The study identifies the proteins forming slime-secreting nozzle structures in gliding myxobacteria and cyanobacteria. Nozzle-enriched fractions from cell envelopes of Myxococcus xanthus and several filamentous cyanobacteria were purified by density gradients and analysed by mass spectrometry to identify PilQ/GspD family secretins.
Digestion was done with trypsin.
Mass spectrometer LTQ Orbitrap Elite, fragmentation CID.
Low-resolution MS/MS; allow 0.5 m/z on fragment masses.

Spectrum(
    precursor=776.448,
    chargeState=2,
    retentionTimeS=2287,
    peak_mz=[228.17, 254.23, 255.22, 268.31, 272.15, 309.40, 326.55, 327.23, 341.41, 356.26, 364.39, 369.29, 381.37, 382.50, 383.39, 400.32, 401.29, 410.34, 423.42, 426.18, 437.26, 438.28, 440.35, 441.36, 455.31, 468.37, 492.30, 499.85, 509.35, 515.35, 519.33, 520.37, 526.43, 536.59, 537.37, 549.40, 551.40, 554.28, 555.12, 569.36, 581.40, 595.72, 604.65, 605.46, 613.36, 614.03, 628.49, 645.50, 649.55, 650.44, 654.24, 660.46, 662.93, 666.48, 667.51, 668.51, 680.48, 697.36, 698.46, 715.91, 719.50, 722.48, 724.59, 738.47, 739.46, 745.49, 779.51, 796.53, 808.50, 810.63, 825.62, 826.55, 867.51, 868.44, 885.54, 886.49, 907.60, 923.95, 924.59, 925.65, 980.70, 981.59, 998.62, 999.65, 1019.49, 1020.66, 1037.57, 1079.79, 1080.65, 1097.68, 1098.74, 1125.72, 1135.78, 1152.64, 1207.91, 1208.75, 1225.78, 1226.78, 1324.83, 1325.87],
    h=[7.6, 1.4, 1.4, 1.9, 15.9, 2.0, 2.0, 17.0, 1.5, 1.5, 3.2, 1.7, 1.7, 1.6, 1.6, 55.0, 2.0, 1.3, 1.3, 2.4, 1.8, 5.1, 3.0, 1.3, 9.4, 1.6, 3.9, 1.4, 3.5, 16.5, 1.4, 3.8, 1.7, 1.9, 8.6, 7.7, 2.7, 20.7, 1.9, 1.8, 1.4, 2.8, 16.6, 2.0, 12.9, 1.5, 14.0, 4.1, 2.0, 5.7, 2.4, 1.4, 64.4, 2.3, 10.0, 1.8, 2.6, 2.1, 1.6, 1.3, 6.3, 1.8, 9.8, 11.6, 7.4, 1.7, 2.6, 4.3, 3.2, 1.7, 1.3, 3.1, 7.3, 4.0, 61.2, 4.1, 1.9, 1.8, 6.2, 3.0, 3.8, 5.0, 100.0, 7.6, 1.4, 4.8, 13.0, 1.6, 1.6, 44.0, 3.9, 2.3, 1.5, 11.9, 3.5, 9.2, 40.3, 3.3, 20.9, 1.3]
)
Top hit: NIVQVIQ[Deamidated]QLDKPR
Confidence: 98%
Modified residues: deamidation on Q7
Molecular formula: C68H118N20O21
Calculated monoisotopic mass: 1550.8780 Da
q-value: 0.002
From protein: General secretion pathway protein D (gspD, Q1D9E0)
Position in protein: 419-431
Neutral mass: 1550.881 Da
Labelled peaks: 272.15: y2; 400.32: y3; 515.35: y4; 628.49: y5; 885.54: y7; 998.62: y8; 1097.68: y9; 549.40: y9^2+; 1225.78: y10; 613.36: y10^2+; 1324.83: y11; 662.93: y11^2+; 719.50: y12^2+; 228.17: b2; 327.23: b3; 455.31: b4; 554.28: b5; 667.51: b6; 796.53: b7; 924.59: b8; 1037.57: b9; 1152.64: b10; 738.47: y6-H2O; 867.51: y7-H2O; 980.70: y8-H2O; 981.59: y8-NH3; 1208.75: y10-NH3; 604.65: y10-H2O^2+; 438.28: b4-NH3; 537.37: b5-NH3; 650.44: b6-NH3; 779.51: b7-NH3; 1020.66: b9-NH3; 401.29: y3 13C; 555.12: b5 13C; 668.51: b6 13C; 886.49: y7 13C; 925.65: b8 13C; 999.65: y8 13C; 1098.74: y9 13C; 1226.78: y10 13C; 1325.87: y11 13C